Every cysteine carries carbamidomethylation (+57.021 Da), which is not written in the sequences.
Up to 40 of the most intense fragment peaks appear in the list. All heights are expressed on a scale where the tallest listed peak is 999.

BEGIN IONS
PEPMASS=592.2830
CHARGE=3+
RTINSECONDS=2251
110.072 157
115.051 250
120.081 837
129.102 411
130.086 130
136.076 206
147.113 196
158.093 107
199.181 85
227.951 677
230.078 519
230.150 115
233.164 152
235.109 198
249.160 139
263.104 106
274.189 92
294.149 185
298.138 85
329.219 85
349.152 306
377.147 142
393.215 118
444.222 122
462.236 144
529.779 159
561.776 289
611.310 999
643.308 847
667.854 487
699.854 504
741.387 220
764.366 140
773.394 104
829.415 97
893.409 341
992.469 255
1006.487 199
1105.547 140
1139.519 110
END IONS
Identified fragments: 115.05 (b2), 120.08 (immonium F), 129.10 (y1-H2O), 130.09 (y1-NH3), 136.08 (immonium Y), 147.11 (y1), 230.08 (b3), 230.15 (y2-CH4SO), 235.11 (int(DF-CO)), 263.10 (int(DF)), 294.15 (y2), 329.22 (y3-CH4SO), 349.15 (a4), 377.15 (b4), 393.22 (y3), 529.78 (y9-CH4SO^2), 561.78 (y9^2), 611.31 (y10-CH4SO^2), 643.31 (y10^2), 667.85 (y11-CH4SO^2), 699.85 (y11^2), 741.39 (y12-CH4SO^2), 773.39 (y12^2)
Potential peptides: {"GGDFLYSDREIEVM[Oxidation]K": 0.99}
Chemical formula: C77H119N19O27S
Mass error: +1.6 ppm
Share of listed intensity explained: 71%
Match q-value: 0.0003
From protein: Copper homeostasis protein cutC homolog (CUTC, G5AYP0)
Species: Heterocephalus glaber
Observed mass: 1773.827 Da

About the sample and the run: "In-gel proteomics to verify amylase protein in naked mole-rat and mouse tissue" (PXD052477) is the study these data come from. The study covers Mus musculus and Heterocephalus glaber. Sample details: extract: in-gel tryptic digest. Proteolysis: trypsin. Spectra were acquired by HCD fragmentation; the instrument was Orbitrap Exploris 480.